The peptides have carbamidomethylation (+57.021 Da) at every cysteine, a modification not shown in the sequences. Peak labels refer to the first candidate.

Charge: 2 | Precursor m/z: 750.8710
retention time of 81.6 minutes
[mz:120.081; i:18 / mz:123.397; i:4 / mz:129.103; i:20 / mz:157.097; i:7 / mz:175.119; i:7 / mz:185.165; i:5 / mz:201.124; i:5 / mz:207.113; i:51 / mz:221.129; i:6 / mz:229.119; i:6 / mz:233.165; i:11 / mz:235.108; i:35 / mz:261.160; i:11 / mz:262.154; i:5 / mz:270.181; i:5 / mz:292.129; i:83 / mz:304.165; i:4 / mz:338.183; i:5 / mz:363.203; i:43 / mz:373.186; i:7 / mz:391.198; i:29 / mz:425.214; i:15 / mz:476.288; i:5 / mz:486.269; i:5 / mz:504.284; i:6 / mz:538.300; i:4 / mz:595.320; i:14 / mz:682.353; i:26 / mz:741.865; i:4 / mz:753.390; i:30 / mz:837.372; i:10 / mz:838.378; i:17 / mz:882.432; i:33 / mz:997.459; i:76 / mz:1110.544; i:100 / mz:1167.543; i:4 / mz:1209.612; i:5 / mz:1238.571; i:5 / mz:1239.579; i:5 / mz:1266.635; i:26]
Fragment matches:
1110.544,y(10)
292.129,b(3)
997.459,y(9)
207.113,a(2)
363.203,a(4)
235.108,b(2)
882.432,y(8)
753.390,y(7)
391.198,b(4)
1266.635,y(12)
682.353,y(6)
129.103,int(GV-CO)
120.081,imm(F)
425.214,y(3)
595.320,y(5)
175.119,y(1)
157.097,int(GV)
373.186,b(4)-H2O
504.284,b(5)
229.119,int(LD)
1209.612,y(11)
486.269,b(5)-H2O
338.183,y(2)
201.124,int(LS)
270.181,int(GVL)
476.288,a(5)
304.165,int(FGV)
741.865,prec-H2O++
538.300,y(4)
Candidates:
1. SFGVLDEASGLSYR (confident)
Elemental formula: C66H101N17O23
Theoretical neutral mass: 1499.7256 Da
Precursor mass error: +1.2 ppm
Share of listed intensity explained: 89%
Backbone bonds with an ion: 12 of 13
Protein's organism: Pristionchus pacificus
Stretches of unproven order: S1-F2

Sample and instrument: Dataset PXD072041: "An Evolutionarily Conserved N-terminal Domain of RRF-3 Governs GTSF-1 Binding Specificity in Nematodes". The study covers Caenorhabditis briggsae and Pristionchus pacificus. Conditions of this sample: material: whole animals (gravid adults); genotype: wild type; treatment: IgG control (rabbit IgG); time: adult; extract: immunoprecipitation. The digesting enzyme was trypsin. Mass spectrometer Q Exactive Plus, fragmentation HCD.